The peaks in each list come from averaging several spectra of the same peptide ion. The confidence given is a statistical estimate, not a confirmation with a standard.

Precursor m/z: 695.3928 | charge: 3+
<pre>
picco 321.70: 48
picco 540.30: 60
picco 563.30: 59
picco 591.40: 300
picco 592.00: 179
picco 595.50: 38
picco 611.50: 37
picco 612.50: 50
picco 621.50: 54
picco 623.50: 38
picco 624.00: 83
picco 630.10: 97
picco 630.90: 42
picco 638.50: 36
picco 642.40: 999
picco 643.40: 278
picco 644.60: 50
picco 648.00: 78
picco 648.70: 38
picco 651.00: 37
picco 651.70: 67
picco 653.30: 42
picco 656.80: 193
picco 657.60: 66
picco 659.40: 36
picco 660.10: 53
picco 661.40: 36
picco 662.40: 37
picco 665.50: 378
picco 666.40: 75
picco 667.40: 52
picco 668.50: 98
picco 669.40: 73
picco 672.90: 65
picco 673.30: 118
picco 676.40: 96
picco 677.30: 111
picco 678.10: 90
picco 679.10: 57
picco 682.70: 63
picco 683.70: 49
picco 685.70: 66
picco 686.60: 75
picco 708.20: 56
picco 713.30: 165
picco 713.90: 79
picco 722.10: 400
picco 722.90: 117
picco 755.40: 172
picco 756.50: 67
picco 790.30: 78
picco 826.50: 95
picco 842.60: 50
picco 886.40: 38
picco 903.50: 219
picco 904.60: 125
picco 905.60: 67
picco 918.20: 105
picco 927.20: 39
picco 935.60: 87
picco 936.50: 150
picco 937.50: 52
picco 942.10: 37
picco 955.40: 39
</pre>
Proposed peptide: KSSFLLNLPEEAIPVAVEK
Conf.: 99%
Modifications: none
Formula: C96H158N22O29
Protein match: Carboxylesterase 1E (Ces1e, Q63108)
Position in protein: 382-400
Organism: Rattus norvegicus
Peak labels: {"563.30": "b5", "591.40": "y11(2+)", "630.10": "b11(2+)", "642.40": "y6", "643.40": "y6 isotope", "648.00": "y12(2+)", "656.80": "b12-NH3(2+) or b12-H2O(2+)", "659.40": "b6-NH3", "665.50": "b12(2+)", "676.40": "b6", "722.10": "b13(2+)", "755.40": "y7", "756.50": "y7 isotope", "826.50": "y8", "903.50": "b8", "904.60": "b8 isotope"}

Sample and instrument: Source species: Rattus norvegicus. Fragmentation method: CID. Fragment tolerance: 0.5 m/z.